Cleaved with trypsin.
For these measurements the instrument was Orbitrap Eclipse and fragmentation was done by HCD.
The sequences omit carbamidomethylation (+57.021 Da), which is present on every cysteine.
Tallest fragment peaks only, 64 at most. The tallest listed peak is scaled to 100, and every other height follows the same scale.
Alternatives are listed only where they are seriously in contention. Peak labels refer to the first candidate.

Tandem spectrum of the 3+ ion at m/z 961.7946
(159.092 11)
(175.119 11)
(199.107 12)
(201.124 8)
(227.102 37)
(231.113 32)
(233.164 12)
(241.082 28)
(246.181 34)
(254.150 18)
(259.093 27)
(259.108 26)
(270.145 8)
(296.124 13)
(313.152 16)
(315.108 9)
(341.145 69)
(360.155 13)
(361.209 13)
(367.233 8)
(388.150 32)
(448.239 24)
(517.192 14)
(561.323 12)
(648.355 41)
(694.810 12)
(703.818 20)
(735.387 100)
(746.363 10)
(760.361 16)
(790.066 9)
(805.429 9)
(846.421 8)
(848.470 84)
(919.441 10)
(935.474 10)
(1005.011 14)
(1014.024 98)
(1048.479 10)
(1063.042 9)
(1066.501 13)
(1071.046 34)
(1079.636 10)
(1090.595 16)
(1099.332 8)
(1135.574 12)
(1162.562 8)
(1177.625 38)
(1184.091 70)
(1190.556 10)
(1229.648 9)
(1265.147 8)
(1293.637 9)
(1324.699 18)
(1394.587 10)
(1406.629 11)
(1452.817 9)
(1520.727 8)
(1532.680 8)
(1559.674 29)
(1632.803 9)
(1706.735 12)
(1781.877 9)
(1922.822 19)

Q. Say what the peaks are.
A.
246.181: y2 +VK
361.209: y3 +D
448.239: y4 +S
561.323: y5 +I
648.355: y6 +S
735.387: y7 +S
848.470: y8 +I
1090.595: y10 +EI
1177.625: y11 +S
1324.699: y12 +F
1014.024: y18++
1071.046: y19++ +N
1135.574: y20++ +E
1184.091: y21++ +P
259.108: b2 +[Gln->pyro-Glu]-QF
388.150: b3 +E
517.192: b4 +E
1559.674: b13
1706.735: b14 +F
1922.822: b16 +SE
1005.011: y18-H2O++
1394.587: b12-H2O
231.113: a2
360.155: a3
199.107: int. PT
201.124: int. IS
227.102: int. EP
241.082: int. EE-H2O
259.093: int. EE
313.152: int. NPT
341.145: int. PEN

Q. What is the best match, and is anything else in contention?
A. [Gln->pyro-Glu]-QFEEPENPTNRSFFSEIISSISDVK, 99%

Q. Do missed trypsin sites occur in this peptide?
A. Cleavage did not occur after R11; the total is 1.